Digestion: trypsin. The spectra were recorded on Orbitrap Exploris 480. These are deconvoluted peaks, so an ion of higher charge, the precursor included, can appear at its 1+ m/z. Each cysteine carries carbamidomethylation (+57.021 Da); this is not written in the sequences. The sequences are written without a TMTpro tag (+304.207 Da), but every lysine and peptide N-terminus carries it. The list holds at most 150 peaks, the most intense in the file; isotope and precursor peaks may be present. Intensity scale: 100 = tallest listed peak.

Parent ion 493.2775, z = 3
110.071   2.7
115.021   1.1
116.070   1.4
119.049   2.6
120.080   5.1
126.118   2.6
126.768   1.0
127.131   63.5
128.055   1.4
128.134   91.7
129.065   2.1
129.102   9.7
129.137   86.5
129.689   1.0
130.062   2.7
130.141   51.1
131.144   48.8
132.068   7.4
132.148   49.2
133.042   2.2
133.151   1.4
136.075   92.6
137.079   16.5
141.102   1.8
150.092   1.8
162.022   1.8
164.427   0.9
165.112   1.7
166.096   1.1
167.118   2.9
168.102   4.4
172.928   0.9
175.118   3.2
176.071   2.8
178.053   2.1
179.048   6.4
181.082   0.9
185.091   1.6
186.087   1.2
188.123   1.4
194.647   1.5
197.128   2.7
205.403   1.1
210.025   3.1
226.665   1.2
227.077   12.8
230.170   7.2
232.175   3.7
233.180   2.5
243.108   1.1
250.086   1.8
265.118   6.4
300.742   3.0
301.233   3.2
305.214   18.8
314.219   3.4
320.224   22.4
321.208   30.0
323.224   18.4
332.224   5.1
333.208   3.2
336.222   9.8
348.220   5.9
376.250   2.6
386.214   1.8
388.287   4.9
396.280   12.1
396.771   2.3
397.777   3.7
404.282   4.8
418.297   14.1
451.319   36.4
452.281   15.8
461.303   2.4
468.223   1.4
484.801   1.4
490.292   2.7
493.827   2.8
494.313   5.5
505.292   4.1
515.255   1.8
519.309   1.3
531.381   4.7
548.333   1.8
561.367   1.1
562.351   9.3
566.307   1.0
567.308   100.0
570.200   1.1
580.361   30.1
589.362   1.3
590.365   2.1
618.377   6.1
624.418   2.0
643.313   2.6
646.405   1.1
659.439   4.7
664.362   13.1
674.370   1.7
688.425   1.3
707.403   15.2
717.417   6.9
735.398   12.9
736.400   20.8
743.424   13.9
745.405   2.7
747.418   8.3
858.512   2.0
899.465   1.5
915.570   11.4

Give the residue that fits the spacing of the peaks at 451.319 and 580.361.
Peak-to-peak difference 129.042; matches glutamate (E), residue mass 129.043.

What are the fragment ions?
120.080 is F immonium | 126.118 is tag reporter | 127.131 is tag reporter | 128.134 is tag reporter | 129.137 is tag reporter | 130.141 is tag reporter | 131.144 is tag reporter | 132.148 is tag reporter | 133.151 is tag reporter | 136.075 is Y immonium | 137.079 is Y immonium+i | 305.214 is tag ion | 451.319 is y1 | 452.281 is b1 | 562.351 is y2-H2O | 567.308 is b2 | 580.361 is y2 | 664.362 is b3 | 707.403 is a4 | 735.398 is b4 | 743.424 is y3

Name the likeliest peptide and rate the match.
- FDPAYEK, almost certain

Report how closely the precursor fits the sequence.
From the calculated m/z, 493.2776, an error of -0.2 ppm follows.